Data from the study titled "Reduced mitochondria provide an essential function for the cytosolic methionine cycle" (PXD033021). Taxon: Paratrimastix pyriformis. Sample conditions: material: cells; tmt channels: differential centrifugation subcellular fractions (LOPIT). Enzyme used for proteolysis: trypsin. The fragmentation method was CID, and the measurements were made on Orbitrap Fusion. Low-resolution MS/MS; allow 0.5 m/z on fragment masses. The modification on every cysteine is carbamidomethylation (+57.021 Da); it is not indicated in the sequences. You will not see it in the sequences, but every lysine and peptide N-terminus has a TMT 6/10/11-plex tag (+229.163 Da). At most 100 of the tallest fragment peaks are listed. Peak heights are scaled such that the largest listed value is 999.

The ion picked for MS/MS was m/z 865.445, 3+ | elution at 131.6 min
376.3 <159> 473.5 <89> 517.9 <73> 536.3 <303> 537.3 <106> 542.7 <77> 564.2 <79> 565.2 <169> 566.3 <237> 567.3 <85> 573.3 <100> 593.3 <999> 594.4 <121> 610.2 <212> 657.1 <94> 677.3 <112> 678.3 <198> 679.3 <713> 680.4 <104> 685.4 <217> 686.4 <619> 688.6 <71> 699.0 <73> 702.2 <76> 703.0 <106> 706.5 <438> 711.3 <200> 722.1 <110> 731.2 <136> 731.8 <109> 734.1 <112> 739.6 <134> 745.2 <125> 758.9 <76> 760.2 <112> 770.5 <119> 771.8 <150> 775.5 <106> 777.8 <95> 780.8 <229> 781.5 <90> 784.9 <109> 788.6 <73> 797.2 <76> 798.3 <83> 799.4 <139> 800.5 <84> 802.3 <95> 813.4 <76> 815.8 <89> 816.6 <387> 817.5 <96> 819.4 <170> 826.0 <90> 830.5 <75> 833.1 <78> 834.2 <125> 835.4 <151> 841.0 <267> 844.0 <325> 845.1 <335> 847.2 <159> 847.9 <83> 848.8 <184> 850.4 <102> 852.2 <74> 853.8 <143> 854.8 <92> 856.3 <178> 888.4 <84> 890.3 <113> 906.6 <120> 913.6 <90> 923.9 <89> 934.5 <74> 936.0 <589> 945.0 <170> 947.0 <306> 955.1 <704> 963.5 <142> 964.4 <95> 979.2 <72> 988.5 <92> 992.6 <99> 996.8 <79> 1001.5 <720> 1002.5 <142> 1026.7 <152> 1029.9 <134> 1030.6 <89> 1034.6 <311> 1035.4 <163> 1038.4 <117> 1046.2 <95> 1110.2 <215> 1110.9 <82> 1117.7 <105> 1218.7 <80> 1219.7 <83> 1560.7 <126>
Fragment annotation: y1 +K at 376.3, y2 +C at 536.3, y3 +G at 593.3, y4 +L at 706.5, y5 +L at 819.4, y6 +S at 906.6, y7 +G at 963.5, y8 +A at 1034.6, y8 2+ at 517.9, y13 2+ at 739.6, y14 2+ +D at 797.2, y18 2+ at 947.0, b3 +IVM at 573.3, b10 at 1218.7, b14 at 1560.7, b14 2+ at 780.8, b15 2+ +A at 816.6, b16 2+ +G at 845.1, b18 2+ +SL at 945.0, b19 2+ +L at 1001.5, b20 2+ +G at 1029.9, b21 2+ +C at 1110.2, b18-H2O 2+ at 936.0, b19-H2O 2+ at 992.6, b17 2+ or y6-H2O at 888.4, y2 isotope at 537.3, y3 isotope at 594.4, y7 isotope at 964.4, y8 isotope at 1035.4
Candidate: IVMEGGDADTN[Deamidated]GAVAGSLLGCK
P(correct): 0.85
Elemental formula: C103[13C]8H186N26[15N]2O38S2
Theoretical neutral mass: 2593.3133 Da
Intensity explained: 41%
Bond coverage: 13 of 21
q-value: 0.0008
Species: Paratrimastix pyriformis
Measured neutral mass: 2593.313 Da
Stretches of unproven order: I1-M3, G5-A8, N11-V14